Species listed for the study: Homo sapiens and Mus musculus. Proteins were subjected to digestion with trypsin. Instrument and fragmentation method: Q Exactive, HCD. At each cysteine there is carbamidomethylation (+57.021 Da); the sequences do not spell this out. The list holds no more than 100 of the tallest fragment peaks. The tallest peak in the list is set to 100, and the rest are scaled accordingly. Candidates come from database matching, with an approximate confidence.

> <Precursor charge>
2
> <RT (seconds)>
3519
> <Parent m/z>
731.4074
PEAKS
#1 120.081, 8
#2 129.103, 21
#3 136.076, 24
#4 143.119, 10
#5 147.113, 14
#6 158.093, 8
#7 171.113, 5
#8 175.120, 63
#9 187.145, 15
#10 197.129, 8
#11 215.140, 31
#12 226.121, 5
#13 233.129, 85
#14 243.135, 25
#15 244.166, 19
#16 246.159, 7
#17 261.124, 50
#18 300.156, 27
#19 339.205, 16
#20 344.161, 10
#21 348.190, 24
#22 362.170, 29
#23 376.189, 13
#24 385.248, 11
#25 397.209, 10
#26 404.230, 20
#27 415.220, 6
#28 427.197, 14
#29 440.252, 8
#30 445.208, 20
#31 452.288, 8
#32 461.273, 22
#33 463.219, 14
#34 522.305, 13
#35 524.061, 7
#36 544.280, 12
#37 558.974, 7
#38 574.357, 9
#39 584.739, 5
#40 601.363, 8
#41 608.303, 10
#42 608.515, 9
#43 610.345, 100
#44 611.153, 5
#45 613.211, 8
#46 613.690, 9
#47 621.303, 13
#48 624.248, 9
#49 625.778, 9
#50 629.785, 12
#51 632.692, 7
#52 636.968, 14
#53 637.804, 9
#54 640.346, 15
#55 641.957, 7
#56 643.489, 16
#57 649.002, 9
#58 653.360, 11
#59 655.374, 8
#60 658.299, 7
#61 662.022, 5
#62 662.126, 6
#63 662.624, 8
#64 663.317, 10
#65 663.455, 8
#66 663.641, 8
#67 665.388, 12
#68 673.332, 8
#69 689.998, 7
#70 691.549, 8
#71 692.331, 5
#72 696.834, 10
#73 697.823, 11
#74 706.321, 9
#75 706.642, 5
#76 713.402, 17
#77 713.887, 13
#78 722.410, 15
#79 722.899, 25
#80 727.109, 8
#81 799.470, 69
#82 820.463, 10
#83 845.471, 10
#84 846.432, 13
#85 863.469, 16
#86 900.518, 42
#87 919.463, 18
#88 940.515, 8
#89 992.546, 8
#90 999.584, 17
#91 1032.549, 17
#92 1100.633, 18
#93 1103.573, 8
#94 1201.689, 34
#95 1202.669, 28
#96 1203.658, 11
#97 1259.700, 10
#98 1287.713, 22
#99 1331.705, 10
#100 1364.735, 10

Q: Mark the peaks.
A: 175.120: y1; 246.159: y2; 522.305: y4; 404.230: y6^2; 610.345: y10^2; 243.135: b2; 300.156: b3; 655.374: b6; 940.515: b8; 1103.573: b9; 1287.713: b11; 158.093: y1-NH3; 919.463: y7-NH3; 1032.549: y8-NH3; 1202.669: y10-NH3; 1331.705: y11-NH3; 215.140: a2; 1259.700: a11; 722.410: precursor-H2O^2; 722.899: precursor-NH3^2; 136.076: Imm-Y

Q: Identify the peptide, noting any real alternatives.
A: IEGLIEREYLAR, 0.99

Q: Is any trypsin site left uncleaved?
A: Uncut after R7; total 1.

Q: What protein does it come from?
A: Cullin-3 (CUL3, Q13618, Homo sapiens), residues 745 to 756; number of other genes with the same peptide: 2.